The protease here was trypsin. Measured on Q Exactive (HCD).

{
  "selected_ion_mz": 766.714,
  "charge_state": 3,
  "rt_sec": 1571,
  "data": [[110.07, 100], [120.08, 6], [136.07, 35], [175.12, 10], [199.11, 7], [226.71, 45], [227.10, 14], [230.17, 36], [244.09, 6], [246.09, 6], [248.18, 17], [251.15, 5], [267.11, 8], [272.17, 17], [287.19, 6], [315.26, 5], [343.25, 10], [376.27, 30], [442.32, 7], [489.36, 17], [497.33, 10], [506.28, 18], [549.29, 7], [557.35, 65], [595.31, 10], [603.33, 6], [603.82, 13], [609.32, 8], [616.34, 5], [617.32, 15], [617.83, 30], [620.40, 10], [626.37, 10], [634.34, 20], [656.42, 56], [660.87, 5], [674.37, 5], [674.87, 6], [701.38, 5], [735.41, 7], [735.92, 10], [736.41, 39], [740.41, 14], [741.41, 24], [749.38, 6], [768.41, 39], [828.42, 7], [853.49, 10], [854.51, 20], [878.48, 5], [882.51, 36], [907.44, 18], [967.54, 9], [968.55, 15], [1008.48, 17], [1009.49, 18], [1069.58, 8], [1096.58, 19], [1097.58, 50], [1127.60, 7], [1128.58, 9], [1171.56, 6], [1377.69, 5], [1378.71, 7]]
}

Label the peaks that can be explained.
175.12 y1, 272.17 y2, 506.28 y4, 634.34 y5, 907.44 y8, 1008.48 y9, 1171.56 y10, 343.25 b1, 442.32 b2, 557.35 b3, 656.42 b4, 882.51 b6, 1127.60 b8, 617.32 y5-NH3, 315.26 a1, 854.51 a6, 199.11 PE-CO internal, 227.10 PE internal, 244.09 DQ internal, 246.09 MN internal, 110.07 imm(H), 136.07 imm(Y), 230.17 intact tag, 1009.49 y9+i

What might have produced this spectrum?
  [+229.1629]-LVDVPEMNYTSADQPHPR | 99%

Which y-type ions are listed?
y1, y2, y4, y5, y8, y9 and y10.

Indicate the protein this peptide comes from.
Long chain acyl-CoA synthetase 6, peroxisomal (LACS6, Q8LPS1), residues 481 to 498; number of other genes with the same peptide: 1.

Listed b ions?
b1, b2, b3, b4, b6 and b8.